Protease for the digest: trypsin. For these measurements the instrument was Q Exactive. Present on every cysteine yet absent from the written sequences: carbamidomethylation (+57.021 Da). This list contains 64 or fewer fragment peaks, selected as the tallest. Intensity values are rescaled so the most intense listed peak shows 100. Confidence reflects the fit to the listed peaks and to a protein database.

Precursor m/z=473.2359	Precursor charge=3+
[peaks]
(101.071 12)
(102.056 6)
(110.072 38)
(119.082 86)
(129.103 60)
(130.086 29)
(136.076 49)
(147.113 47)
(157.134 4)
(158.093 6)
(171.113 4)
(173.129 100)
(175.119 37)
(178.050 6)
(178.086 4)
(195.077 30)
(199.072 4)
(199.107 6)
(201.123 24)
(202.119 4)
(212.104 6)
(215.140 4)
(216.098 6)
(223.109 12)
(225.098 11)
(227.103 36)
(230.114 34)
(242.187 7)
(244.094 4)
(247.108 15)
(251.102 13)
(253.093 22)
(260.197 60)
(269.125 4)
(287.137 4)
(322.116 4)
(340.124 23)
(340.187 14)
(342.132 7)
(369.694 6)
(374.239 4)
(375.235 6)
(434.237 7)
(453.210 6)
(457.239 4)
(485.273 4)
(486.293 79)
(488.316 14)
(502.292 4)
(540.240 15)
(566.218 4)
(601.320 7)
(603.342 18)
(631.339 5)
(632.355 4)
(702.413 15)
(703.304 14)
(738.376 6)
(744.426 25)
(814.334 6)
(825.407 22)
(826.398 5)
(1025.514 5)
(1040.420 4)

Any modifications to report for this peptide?
Modifications to report: none.

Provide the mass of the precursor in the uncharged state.
Neutral mass = 3 × (m/z − 1.00728) = 1416.686 Da.

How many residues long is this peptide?
12 residues.

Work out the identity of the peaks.
mz,ion
147.113,y1
260.197,y2
486.293,y4
601.320,y5
738.376,y6
369.694,y6(2+)
825.407,y7
230.114,b2
129.103,y1-H2O
130.086,y1-NH3
242.187,y2-H2O
212.104,b2-H2O
202.119,a2
322.116,SHD-H2O internal
340.124,SHD internal
340.187,PEL internal
342.132,DPE internal
453.210,LSHD internal
101.071,imm(Q)
102.056,imm(E)
110.072,imm(H)
136.076,imm(Y)

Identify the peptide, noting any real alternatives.
TQYSLSHDPELK
How sure: very high

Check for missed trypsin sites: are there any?
None were missed.